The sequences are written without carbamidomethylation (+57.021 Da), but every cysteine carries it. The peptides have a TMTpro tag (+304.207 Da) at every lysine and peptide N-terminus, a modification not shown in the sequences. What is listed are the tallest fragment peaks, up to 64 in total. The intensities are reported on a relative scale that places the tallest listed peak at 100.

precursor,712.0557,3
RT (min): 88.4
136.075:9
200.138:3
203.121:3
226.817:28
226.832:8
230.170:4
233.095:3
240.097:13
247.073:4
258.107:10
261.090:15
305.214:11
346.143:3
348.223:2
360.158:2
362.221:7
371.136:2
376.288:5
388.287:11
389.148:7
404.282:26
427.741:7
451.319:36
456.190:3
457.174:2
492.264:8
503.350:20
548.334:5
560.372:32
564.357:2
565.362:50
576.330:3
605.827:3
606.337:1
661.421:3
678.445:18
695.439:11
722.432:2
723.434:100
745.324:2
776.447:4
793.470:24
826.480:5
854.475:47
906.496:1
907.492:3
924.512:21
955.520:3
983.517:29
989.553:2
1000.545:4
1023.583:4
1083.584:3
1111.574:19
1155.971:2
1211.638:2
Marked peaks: 451.32 (y1); 565.36 (y2); 678.45 (y3); 793.47 (y4); 924.51 (y5); 1023.58 (y6); 404.28 (b1); 503.35 (b2); 560.37 (b3); 723.43 (b4); 854.48 (b5); 983.52 (b6); 1111.57 (b7); 548.33 (y2-NH3); 661.42 (y3-NH3); 776.45 (y4-NH3); 906.50 (y5-H2O); 907.49 (y5-NH3); 376.29 (a1); 695.44 (a4); 826.48 (a5); 955.52 (a6); 1083.58 (a7); 233.10 (internal ME-CO); 240.10 (internal EQ-H2O); 247.07 (internal MD); 258.11 (internal EQ); 261.09 (internal ME); 346.14 (internal VMD); 360.16 (internal MDL); 371.14 (internal MEQ-H2O); 389.15 (internal MEQ); 136.08 (immonium Y); 305.21 (whole tag)
Leading candidate: VVGYMEQVMDLNK, probability 99%
Modifications: only the fixed ones | Elemental formula: C82[13C]14H158N18[15N]4O27S2 | Calculated mass: 2133.1459 Da | Matched intensity: 84% | Protein: histidine kinase (Bd0216, Q6MR81) | Residues: 183-195 | Organism: Bdellovibrio bacteriovorus

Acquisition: The origin of the sample is Bdellovibrio bacteriovorus HD100. enzyme=trypsin. Spectrometer: Orbitrap Fusion Lumos.